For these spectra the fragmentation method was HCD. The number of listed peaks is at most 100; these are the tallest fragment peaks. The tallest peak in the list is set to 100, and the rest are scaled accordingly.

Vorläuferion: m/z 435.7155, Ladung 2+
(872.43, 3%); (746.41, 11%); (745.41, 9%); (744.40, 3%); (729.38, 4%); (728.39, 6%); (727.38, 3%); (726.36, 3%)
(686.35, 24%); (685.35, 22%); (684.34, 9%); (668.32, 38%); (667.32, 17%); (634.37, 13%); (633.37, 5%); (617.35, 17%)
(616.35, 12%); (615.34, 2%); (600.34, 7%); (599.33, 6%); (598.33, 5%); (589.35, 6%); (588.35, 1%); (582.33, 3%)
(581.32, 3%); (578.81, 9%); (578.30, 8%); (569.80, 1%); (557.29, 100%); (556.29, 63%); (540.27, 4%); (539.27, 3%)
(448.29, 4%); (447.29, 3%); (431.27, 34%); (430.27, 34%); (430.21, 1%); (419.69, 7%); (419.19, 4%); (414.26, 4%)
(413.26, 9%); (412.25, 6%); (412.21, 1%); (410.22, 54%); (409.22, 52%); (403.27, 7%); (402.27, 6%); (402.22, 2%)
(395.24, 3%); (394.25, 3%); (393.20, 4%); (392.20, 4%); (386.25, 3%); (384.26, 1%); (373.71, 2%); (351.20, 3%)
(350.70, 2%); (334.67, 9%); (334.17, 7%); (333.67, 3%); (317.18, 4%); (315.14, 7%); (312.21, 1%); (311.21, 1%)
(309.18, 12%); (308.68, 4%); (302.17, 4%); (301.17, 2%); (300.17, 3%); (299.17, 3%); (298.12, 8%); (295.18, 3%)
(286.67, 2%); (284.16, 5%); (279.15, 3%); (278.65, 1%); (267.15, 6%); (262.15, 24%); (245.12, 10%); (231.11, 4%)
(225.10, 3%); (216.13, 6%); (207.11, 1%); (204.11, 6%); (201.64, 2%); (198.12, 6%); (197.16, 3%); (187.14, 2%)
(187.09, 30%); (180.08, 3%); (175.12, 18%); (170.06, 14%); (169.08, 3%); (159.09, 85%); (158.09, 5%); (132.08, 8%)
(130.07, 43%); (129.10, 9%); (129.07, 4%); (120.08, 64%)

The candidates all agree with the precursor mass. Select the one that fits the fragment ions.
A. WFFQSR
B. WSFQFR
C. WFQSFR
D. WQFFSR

Answer D: WQFFSR. Matched b and y ions stand at 3 for A, 2 for B, 3 for C and 7 for D.

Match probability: 99%
Explained peaks: 120.08 [Imm-F], 158.09 [y1-NH3], 159.09 [Imm-W], 175.12 [y1], 245.12 [y2-NH3], 262.15 [y2], 278.65 [y4++], 298.12 [b2-NH3], 315.14 [b2], 333.67 [y5-H2O++], 392.20 [y3-NH3], 409.22 [y3], 556.29 [y4], 667.32 [y5-NH3], 684.34 [y5]